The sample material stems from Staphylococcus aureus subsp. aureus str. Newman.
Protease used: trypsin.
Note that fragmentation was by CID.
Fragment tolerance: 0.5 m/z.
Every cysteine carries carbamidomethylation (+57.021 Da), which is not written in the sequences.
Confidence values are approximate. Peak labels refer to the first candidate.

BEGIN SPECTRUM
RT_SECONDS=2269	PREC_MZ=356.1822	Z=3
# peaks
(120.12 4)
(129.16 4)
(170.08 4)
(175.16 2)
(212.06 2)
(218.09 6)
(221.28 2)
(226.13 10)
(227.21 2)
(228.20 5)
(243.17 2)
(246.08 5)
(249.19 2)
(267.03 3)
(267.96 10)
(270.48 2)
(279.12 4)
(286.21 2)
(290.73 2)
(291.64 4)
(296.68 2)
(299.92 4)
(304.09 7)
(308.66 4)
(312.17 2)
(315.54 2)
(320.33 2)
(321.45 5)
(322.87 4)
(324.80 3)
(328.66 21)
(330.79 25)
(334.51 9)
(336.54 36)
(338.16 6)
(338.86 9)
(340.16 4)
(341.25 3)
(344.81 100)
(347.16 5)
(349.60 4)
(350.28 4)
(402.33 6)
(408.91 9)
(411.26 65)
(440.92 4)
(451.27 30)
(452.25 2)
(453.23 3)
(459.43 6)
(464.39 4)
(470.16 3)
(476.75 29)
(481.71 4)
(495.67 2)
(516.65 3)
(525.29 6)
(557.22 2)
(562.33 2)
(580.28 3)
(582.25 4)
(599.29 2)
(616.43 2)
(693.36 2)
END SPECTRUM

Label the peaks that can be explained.
411.26 is y_6++; 451.27 is y_3; 476.75 is y_7++; 226.13 is y_3++; 304.09 is y_2; 218.09 is a_2; 347.16 is y_5++; 246.08 is b_2; 308.66 is b_5++; 120.12 is immonium F; 580.28 is y_4; 452.25 is y_3 iso1

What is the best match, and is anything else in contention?
NMKLEFER
Confidence in the match: very high, 99%